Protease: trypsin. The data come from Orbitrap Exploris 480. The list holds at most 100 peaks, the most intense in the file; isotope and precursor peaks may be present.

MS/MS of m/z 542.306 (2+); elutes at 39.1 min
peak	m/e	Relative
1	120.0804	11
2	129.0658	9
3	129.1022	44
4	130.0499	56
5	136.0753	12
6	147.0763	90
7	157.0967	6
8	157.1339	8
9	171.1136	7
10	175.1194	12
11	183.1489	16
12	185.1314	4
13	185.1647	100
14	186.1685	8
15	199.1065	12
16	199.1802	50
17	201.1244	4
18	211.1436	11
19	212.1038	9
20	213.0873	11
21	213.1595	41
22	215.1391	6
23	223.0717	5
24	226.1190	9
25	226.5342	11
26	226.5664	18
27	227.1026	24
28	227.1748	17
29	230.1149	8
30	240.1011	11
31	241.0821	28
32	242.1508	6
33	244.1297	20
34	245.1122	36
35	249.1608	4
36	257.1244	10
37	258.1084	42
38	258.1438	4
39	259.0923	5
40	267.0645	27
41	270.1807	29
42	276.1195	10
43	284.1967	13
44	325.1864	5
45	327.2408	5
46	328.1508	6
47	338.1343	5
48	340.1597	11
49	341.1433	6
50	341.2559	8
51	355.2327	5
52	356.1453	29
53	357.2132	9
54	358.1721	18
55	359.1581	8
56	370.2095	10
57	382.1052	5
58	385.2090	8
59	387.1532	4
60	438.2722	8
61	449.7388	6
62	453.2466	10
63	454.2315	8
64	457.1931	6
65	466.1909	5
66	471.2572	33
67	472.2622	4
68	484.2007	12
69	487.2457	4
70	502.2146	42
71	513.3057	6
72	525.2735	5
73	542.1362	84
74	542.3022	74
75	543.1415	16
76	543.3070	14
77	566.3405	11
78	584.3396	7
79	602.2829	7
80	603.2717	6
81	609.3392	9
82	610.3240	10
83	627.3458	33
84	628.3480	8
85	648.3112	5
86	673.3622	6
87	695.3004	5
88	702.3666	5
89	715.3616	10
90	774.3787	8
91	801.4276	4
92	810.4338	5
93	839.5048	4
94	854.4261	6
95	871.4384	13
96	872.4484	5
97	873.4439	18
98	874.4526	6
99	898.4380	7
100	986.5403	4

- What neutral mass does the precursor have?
  Result 1082.597 Da; calc: (m/z − 1.00728) × 2.

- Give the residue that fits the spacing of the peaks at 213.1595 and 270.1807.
  The distance between the peaks is 57.0212, which fits the residue mass of glycine (G), 57.0215.

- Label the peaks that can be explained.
  y1-H2O = 130.0499, a2 = 185.1647, a2 M+1 = 186.1685, b2 = 213.1595, y2-H2O = 227.1026, y2 = 245.1122, b3 = 270.1807, y3-H2O = 341.1433, internal IDK = 357.2132, internal DKN = 358.1721, y3 = 359.1581, internal GVID = 385.2090, internal IDKN = 471.2572, internal IDKN M+1 = 472.2622, y4 = 487.2457, precursor^2 = 542.3022, y5 = 602.2829, y6 = 715.3616, b8 = 839.5048, y8-NH3 = 854.4261, y8 = 871.4384, y8 M+1 = 872.4484

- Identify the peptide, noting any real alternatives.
  1. LVGVIDKNPE (confidence 0.99)